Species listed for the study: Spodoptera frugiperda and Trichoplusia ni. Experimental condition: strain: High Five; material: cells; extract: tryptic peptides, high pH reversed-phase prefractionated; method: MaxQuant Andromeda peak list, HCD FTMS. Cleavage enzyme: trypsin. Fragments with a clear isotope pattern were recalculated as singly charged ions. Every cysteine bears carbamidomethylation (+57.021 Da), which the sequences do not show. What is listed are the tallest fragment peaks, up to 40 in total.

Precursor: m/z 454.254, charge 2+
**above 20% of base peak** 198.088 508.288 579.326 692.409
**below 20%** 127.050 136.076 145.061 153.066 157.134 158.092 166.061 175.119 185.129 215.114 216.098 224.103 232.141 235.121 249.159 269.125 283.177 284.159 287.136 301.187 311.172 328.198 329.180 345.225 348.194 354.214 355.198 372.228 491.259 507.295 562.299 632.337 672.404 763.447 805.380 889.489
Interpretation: GSALAYLGR
Confidence in the match: 0.99
Not ruled out: none close
Modifications: none
Molecular formula: C40H66N12O12
Calculated monoisotopic mass: 906.4923 Da
Backbone bonds with an ion: 7 of 8
Observed mass: 906.493 Da
Order not fixed by the main ion series: G1-S2
Fragment ions: [(175.119, "y(1)+"), (232.141, "y(2)+"), (345.225, "y(3)+"), (508.288, "y(4)+"), (579.326, "y(5)+"), (692.409, "y(6)+"), (763.447, "y(7)+"), (145.061, "b(2)+"), (216.098, "b(3)+"), (329.180, "b(4)+"), (158.092, "y(1)-NH3+"), (215.114, "y(2)-NH3+"), (328.198, "y(3)-NH3+"), (491.259, "y(4)-NH3+"), (562.299, "y(5)-NH3+"), (127.050, "b(2)-H2O+"), (198.088, "b(3)-H2O+"), (311.172, "b(4)-H2O+"), (301.187, "a(4)+"), (157.134, "AL-CO internal"), (185.129, "AL internal"), (348.194, "LAY internal"), (136.076, "imm. Y")]